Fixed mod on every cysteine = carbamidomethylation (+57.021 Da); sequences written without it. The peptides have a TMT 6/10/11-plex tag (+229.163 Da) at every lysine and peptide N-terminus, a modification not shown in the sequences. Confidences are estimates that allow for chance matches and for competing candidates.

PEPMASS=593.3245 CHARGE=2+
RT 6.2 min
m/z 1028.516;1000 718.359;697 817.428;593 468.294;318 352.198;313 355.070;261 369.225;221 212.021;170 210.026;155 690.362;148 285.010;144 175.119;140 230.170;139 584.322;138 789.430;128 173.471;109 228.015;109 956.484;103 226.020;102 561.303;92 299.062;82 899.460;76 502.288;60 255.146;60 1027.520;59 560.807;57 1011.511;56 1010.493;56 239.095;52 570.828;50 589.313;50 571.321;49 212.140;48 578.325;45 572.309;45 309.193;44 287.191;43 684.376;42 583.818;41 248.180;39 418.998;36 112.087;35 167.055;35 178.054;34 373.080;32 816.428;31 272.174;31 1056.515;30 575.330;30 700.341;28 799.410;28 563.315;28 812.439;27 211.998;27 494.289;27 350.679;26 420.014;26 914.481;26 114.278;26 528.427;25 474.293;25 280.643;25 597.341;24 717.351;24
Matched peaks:
175.12: y1
272.17: y2
369.23: y3
468.29: y4
597.34: y5
684.38: y6
812.44: y7
899.46: y8
287.19: b1
502.29: b3
589.31: b4
718.36: b5
817.43: b6
914.48: b7
1011.51: b8
255.15: y2-NH3
352.20: y3-NH3
700.34: b5-H2O
799.41: b6-H2O
474.29: a3
690.36: a5
789.43: a6
584.32: prec-H2O^2
112.09: R-NH3 immonium
230.17: intact tag
Peptide matches: {"GSQSEVPPR": "99%"}
Chemical formula: C47[13C]4H85N14[15N]O17
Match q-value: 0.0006
Source protein: Uncharacterized protein (CHLRE_08g365100v5, A0A2K3DGU9)
Location: 508-516

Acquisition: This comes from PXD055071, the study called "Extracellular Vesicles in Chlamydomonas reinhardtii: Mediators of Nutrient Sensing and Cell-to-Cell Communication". The sample was sourced from Chlamydomonas reinhardtii. The sample: material: extracellular vesicles from culture medium. Protease for the digest: trypsin. Spectra were acquired by HCD fragmentation; the instrument was Orbitrap Fusion.